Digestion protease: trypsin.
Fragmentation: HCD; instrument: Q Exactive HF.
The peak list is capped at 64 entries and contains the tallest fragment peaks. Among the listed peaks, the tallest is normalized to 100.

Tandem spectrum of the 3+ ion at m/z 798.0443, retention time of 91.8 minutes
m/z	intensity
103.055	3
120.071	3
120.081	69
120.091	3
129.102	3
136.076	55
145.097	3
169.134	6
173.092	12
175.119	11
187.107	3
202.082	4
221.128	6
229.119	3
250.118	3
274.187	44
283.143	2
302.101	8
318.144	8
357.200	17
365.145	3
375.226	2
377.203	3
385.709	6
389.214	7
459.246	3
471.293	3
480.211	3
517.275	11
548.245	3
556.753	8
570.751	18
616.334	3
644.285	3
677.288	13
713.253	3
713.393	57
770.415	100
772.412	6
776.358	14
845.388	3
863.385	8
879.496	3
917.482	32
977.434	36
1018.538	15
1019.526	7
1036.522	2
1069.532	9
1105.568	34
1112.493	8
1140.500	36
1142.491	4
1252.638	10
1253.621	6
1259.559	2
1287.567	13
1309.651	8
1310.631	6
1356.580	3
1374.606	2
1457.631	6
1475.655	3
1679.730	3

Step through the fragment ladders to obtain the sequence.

The neutral mass calculated from the precursor m/z 798.0443 and charge 3+ is 2391.111 Da.

y series (read from the C-terminus; start 19.018, water plus a proton):
y1 175.119: +156.101 = R
y2 274.187: +99.068 = V
y3 389.214: +115.027 = D
y4 517.275: +128.061 = Q
y5 616.334: +99.059 = V
y6 713.393: +97.059 = P
y7 770.415: +57.022 = G
y8 917.482: +147.067 = F
y9 1018.538: +101.056 = T
y10 1105.568: +87.030 = S
y11 1252.638: +147.070 = F
Subtracting the last y ion from MH+: 1139.48 = an unresolved gap

Stepping through the b ions from the N-terminus, beginning from a proton (1.007):
b? 677.288: +676.281 = an unresolved gap
b? 776.358: +99.070 = V
b? 863.385: +87.027 = S
b? 977.434: +114.049 = N
b? 1140.500: +163.066 = Y
b? 1287.567: +147.067 = F
b? 1374.606: +87.039 = S
b? 1475.655: +101.049 = T
b? 1679.730: +204.075 = a mass that would fit F + G, or G + M(+15.99)

What the steps support is {676.281}VSNYFSTFGPVQDVR; they leave the rest open.

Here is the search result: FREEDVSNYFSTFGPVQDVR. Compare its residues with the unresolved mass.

The gap of 676.281 is FREED, calculated 676.282.
Its calculated mass is 2391.113 Da, and the precursor gives 2391.111.

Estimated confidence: 0.99
Marked peaks: immonium F 120.08 | immonium Y 136.08 | y1 175.12 | int(VS) 187.11 | int(SN) 202.08 | y2 274.19 | y6²⁺ 357.20 | int(SNY) 365.15 | y7-NH3²⁺ 377.20 | y7²⁺ 385.71 | y3 389.21 | y8²⁺ 459.25 | b8-H2O²⁺ 480.21 | y4 517.28 | b9²⁺ 570.75 | y5 616.33 | b10²⁺ 644.29 | b5 677.29 | y6 713.39 | y7 770.42 | b6 776.36 | b7-H2O 845.39 | b7 863.39 | y8 917.48 | b8 977.43 | y9 1018.54 | y10 1105.57 | a9 1112.49 | b9 1140.50 | y11 1252.64 | b10 1287.57 | b11-H2O 1356.58 | b11 1374.61 | b12-H2O 1457.63 | b12 1475.66 | b14 1679.73